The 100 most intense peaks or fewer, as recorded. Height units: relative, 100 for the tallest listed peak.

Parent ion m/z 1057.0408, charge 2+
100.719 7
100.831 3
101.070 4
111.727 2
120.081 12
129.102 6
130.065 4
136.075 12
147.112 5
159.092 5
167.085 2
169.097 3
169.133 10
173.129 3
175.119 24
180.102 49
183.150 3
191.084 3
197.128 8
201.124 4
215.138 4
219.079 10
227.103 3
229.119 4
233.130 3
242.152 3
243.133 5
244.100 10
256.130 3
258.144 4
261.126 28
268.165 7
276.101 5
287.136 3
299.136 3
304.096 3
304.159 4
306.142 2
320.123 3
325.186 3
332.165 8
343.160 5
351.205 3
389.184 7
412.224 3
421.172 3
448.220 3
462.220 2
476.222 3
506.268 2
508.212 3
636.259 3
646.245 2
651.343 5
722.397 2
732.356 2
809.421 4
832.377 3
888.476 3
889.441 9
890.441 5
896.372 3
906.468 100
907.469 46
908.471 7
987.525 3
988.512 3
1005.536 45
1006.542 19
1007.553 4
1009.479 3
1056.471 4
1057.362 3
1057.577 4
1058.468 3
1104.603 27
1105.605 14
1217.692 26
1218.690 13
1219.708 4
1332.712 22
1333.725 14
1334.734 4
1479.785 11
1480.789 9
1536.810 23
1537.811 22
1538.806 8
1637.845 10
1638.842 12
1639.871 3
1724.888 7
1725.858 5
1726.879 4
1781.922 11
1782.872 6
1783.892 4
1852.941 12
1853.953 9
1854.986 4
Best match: LM[Oxidation]AGSTGFDLVVPSASFLER, 99%
Monoisotopic mass: 2112.0561 Da; Precursor error: +5.2 ppm; Matched intensity: 76%; Bond coverage: 16 of 19; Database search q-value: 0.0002; Order taken from the database: L1-M2, S16-L18
Interpreted peaks:
  120.081 immonium F
  175.119 y(1)
  191.084 M[Oxidation]A-CO internal
  197.128 b(2)-CH4SO
  201.124 DL-CO internal
  215.138 LE-CO internal
  219.079 M[Oxidation]A internal
  229.119 DL internal
  233.130 a(2)
  243.133 LE internal
  256.130 PSA internal
  261.126 b(2)
  268.165 b(3)-CH4SO
  276.101 M[Oxidation]AG internal
  287.136 y(2)-NH3
  304.159 y(2)
  306.142 TGF internal
  320.123 GFD internal
  325.186 b(4)-CH4SO
  332.165 b(3)
  343.160 PSAS internal
  389.184 b(4)
  421.172 TGFD internal
  448.220 a(5)
  476.222 b(5)
  651.343 y(5)
  722.397 y(6)
  809.421 y(7)
  889.441 y(8)-NH3
  890.441 y(8)-NH3 M+1
  896.372 b(9)
  906.468 y(8)
  907.469 y(8) M+1
  908.471 y(8) M+2
  987.525 y(9)-H2O
  988.512 y(9)-NH3
  1005.536 y(9)
  1006.542 y(9) M+1
  1007.553 y(9) M+2
  1009.479 b(10)
  1104.603 y(10)
  1105.605 y(10) M+1
  1217.692 y(11)
  1218.690 y(11) M+1
  1332.712 y(12)
  1333.725 y(12) M+1
  1334.734 y(12) M+2
  1479.785 y(13)
  1480.789 y(13) M+1
  1536.810 y(14)
  1537.811 y(14) M+1
  1538.806 y(14) M+2
  1637.845 y(15)
  1638.842 y(15) M+1
  1724.888 y(16)
  1781.922 y(17)
  1852.941 y(18)
  1853.953 y(18) M+1

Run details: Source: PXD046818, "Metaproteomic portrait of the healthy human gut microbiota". Experimental condition: organism: human gut metagenome; material: feces; clinical group: healthy. Proteins were cut into peptides with trypsin. The peptide ions were fragmented by HCD; the mass spectrometer was orbitrap.